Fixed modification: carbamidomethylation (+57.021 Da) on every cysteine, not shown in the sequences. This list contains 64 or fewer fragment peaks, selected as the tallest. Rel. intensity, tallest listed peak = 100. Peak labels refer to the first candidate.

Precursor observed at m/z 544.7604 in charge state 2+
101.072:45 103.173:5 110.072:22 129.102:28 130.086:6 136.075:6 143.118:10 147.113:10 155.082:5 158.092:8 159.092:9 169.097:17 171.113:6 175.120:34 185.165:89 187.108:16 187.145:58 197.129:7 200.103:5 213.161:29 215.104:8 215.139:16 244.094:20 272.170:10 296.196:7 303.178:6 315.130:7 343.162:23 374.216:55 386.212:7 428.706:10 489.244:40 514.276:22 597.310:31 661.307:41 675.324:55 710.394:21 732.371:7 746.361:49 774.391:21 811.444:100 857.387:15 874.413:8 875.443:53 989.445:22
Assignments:
- y1 +R, 175.120
- y2 +Q, 303.178
- y3 +A, 374.216
- y4 +D, 489.244
- y5 +W, 675.324
- y6 +A, 746.361
- y7 +Q, 874.413
- y8 +D, 989.445
- b2 +VD, 215.104
- b3 +Q, 343.162
- y1-NH3, 158.092
- y7-NH3, 857.387
- y7-H2O++, 428.706
- a2, 187.108
- internal-DQA, 315.130
- Imm-Q, 101.072
- Imm-W, 159.092
Hits:
* VDQAWDAQR [0.99]
Chemical formula: C46H69N15O16
Error: +1.4 ppm
Bonds covered: 8 of 8

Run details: The sample originates from Homo sapiens. The sample: strain: HEK293T; material: cell lysate; genotype: Flag-ACE2 overexpression; treatment: bait: Flag-ACE2; extract: anti-FLAG M2 immunoprecipitation, whole gel lane. Cleaved with trypsin. The instrument in this experiment was Q Exactive HF; ions were fragmented by HCD.